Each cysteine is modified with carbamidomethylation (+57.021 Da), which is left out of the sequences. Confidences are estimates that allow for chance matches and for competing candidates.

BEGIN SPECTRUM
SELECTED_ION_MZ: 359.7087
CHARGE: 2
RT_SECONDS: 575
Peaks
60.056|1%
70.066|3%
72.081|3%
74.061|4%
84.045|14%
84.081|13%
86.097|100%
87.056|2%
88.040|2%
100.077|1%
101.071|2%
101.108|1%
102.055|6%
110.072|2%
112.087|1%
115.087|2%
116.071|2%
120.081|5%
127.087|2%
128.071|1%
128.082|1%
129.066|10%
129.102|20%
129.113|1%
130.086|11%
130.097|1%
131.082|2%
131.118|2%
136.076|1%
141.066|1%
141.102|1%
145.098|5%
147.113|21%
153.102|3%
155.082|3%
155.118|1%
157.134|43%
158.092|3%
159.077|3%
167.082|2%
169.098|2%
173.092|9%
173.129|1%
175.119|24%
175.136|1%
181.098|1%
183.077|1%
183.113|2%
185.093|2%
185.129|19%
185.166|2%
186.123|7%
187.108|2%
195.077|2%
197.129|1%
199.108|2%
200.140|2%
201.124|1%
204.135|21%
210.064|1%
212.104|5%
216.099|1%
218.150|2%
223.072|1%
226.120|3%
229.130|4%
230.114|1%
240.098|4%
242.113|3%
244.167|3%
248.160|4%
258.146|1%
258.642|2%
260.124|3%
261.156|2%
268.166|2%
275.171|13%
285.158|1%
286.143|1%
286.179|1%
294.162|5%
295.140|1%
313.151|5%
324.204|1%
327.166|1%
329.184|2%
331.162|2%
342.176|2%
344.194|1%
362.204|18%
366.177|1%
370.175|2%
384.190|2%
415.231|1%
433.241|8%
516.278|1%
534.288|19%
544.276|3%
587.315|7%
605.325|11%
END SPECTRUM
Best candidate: LATASAGK 99%
PTMs: none
Molecular formula: C30H55N9O11
Calculated monoisotopic mass: 717.4021 Da
Mass error: +1.0 ppm
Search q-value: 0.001
Source protein: Ribosome biogenesis regulatory protein homolog (rrsr-1, Q9XVT0)
Protein positions: 211-218
Order not shown by the fragments: none
Peak assignments: imm(T) 74.061 | imm(K-17) 84.081 | imm(L/I) 86.097 | AG-28 internal 101.071 | imm(K) 101.108 | AG internal 129.066 | y1-18 129.102 | y1-17 130.086 | AS-28 internal 131.082 | AS-18 internal 141.066 | y1 147.113 | a2 157.134 | AS internal 159.077 | y4-17(2+) 173.092 | b2 185.129 | y2-18 186.123 | y2-17 187.108 | y2 204.135 | ASA-18 internal 212.104 | SAG internal 216.099 | ASA internal 230.114 | TAS-18 internal 242.113 | y3-17 258.146 | y6-18(2+) 258.642 | TAS internal 260.124 | b3-18 268.166 | y3 275.171 | b3 286.179 | y7-18(2+) 294.162 | ATAS internal 331.162 | y4-18 344.194 | y4 362.204 | y5-18 415.231 | y5 433.241 | y6-18 516.278 | y6 534.288 | y7-18 587.315 | y7 605.325

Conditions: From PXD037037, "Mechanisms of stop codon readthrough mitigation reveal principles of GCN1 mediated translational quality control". Organisms in this study: Caenorhabditis elegans and Homo sapiens. Cleavage enzyme: trypsin. Acquisition: HCD on Q Exactive HF.